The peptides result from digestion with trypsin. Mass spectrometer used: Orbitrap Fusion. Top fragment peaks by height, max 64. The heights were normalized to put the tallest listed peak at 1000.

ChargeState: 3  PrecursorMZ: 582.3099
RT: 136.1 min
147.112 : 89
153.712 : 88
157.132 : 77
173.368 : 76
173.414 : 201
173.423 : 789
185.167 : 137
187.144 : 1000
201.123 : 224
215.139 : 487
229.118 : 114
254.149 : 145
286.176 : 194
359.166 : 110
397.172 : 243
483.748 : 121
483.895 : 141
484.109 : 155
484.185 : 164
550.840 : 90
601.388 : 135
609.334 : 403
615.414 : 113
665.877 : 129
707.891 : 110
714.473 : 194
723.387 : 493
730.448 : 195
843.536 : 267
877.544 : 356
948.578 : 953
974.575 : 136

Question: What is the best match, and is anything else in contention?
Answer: EGIDINEMLDILNKK, high, 99%

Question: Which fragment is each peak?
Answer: 147.112 y1, 397.172 b4-H2O, 609.334 y10++, 615.414 y5, 665.877 y11++, 723.387 y12++, 730.448 y6, 843.536 y7, 974.575 y8

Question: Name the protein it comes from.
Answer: Acetate kinase (ackA, A0ABV1D7H4, Enterocloster hominis), residues 257 to 271.

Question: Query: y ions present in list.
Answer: y1, y5, y6, y7, y8, y10, y11 and y12.

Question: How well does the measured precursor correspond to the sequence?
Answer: The calculated value is m/z 582.3098, and the resulting error is +0.1 ppm.

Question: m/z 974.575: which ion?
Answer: The annotation at m/z 974.575 is y8, which stands for the last 8 residues (MLDILNKK), charge 1+.